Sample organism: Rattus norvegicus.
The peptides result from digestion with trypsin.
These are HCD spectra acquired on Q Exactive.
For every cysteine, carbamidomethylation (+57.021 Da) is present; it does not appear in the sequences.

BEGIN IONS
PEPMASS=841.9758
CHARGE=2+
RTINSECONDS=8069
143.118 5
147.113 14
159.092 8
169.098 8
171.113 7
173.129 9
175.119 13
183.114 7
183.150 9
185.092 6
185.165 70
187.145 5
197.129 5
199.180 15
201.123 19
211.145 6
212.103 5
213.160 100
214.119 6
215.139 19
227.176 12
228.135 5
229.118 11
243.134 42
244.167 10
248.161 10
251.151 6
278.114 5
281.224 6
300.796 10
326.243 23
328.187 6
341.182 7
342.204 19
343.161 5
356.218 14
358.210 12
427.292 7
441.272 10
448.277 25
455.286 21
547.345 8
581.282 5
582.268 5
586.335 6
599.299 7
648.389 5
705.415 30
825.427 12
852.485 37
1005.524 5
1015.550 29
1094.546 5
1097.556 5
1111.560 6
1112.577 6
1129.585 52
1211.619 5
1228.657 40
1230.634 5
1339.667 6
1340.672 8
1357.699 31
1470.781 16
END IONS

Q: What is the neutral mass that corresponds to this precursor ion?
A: (m/z − 1.00728) × 2 = 1681.937 Da.

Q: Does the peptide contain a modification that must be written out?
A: None to report.

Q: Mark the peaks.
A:
y1	147.113
internal-TV-CO	173.129
internal-TV-H2O	183.114
a2	185.165
internal-LT-CO	187.145
internal-LT-H2O	197.129
internal-LI-CO	199.180
internal-TV	201.123
b2	213.160
internal-VN	214.119
internal-LT	215.139
internal-LI	227.176
internal-EV	229.118
internal-IE	243.134
y2	248.161
internal-NY	278.114
b3	326.243
internal-IEV	342.204
internal-EVN	343.161
internal-LIE	356.218
a4	427.292
y4	448.277
b4	455.286
y5	547.345
y6	648.389
y7	705.415
y8	852.485
y9	1015.550
y10	1129.585
y11-NH3	1211.619
y11	1228.657
y12-NH3	1340.672
y12	1357.699
y13	1470.781

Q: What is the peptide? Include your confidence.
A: VLIEVNYFGTVSLTK
Confidence: 99%

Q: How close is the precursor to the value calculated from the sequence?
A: m/z calculated: 841.9718. Resulting error: +4.7 ppm.

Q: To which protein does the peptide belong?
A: Dehydrogenase/reductase SDR family member 7-like (LOC120093108, M0R4N4), residues 156 to 170.

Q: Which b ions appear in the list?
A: b2, b3 and b4.